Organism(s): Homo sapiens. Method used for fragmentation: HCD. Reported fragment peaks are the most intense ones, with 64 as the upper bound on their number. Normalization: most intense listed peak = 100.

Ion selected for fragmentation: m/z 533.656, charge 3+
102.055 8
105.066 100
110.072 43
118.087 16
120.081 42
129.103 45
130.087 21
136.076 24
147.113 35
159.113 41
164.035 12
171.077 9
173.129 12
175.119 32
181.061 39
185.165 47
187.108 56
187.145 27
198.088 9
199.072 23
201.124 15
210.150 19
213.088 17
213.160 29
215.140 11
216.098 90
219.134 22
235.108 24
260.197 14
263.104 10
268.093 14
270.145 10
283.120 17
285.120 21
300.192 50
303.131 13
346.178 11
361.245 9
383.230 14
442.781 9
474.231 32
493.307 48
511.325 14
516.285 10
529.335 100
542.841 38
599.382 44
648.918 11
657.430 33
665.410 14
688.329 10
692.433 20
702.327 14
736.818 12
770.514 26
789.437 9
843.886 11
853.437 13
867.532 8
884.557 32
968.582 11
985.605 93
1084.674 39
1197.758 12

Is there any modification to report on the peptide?
No, none.

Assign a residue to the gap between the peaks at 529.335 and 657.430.
Observed 128.095, residue mass 128.095, matched to lysine (K).

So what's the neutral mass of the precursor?
(m/z − 1.00728) × 3 = 1597.946 Da.

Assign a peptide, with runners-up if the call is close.
SQSVLVTNLKPATIK (0.99)

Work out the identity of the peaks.
y1: 147.113
y2: 260.197
y3: 361.245
y5: 529.335
y6: 657.430
y7: 770.514
y8: 884.557
y8++: 442.781
y9: 985.605
y9++: 493.307
y10: 1084.674
y10++: 542.841
y11: 1197.758
y11++: 599.382
y12++: 648.918
y13++: 692.433
b2: 216.098
b3: 303.131
y1-H2O: 129.103
y1-NH3: 130.087
y5-H2O: 511.325
y8-NH3: 867.532
y9-NH3: 968.582
b2-H2O: 198.088
b2-NH3: 199.072
b3-H2O: 285.120
internal-SV-CO: 159.113
internal-VT-CO: 173.129
internal-VL-CO: 185.165
internal-SV: 187.108
internal-TI-CO: 187.145
internal-VT: 201.124
internal-VL: 213.160
internal-TI: 215.140
internal-PAT: 270.145
internal-SVL: 300.192
internal-PATI: 383.230

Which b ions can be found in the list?
b2 and b3.

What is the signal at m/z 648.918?
m/z 648.918 is labelled y12++, which refers to the last 12 residues (VLVTNLKPATIK), charge 2+.

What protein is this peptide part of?
Alpha-2-macroglobulin-like protein 1 (A2ML1, A8K2U0), residues 1420 to 1434.